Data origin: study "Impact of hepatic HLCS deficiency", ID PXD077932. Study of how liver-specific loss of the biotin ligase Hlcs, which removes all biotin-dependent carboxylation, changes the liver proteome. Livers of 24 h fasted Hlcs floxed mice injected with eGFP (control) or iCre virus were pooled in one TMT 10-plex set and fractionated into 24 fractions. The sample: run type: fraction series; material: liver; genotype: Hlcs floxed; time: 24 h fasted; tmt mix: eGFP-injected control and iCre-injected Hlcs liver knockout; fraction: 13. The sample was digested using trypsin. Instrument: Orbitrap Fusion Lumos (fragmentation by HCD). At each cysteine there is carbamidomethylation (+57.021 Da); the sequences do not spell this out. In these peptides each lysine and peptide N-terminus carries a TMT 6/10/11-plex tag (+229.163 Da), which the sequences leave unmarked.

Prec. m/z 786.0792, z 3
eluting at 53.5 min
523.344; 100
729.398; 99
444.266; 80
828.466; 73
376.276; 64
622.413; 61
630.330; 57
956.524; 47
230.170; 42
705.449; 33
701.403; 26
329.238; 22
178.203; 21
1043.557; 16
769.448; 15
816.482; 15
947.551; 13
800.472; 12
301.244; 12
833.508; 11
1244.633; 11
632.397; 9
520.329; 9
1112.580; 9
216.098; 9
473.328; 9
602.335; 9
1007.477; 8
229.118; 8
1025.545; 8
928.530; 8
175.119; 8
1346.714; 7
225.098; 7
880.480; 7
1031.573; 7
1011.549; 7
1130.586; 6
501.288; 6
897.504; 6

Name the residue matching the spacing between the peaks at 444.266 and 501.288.
Gap 57.022: glycine (G), residue mass 57.021.

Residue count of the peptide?
A total of 17 residues.

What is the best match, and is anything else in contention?
VN[Deamidated]GEVVQSSNTNQM[Oxidation]VFK (99%)

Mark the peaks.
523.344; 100 y2
729.398; 99 b5
444.266; 80 b2
828.466; 73 b6
376.276; 64 y1
622.413; 61 y3
630.330; 57 b4
956.524; 47 b7
230.170; 42 tag ion
705.449; 33 y4-64
701.403; 26 a5
329.238; 22 b1
178.203; 21 ?
1043.557; 16 b8
769.448; 15 y4
816.482; 15 ?
947.551; 13 y6-64
800.472; 12 a6
301.244; 12 a1
833.508; 11 y5-64
1244.633; 11 b10
632.397; 9 ?
520.329; 9 ?
1112.580; 9 ?
216.098; 9 int QS
473.328; 9 ?
602.335; 9 a4
1007.477; 8 ?
229.118; 8 int EV
1025.545; 8 b8-18
928.530; 8 a7
175.119; 8 ?
1346.714; 7 ?
225.098; 7 ?
880.480; 7 y5-17
1031.573; 7 ?
1011.549; 7 y6
1130.586; 6 b9
501.288; 6 b3
897.504; 6 y5

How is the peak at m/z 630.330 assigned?
That peak, m/z 630.330, is b4: the first 4 residues (VNGE), charge 1+.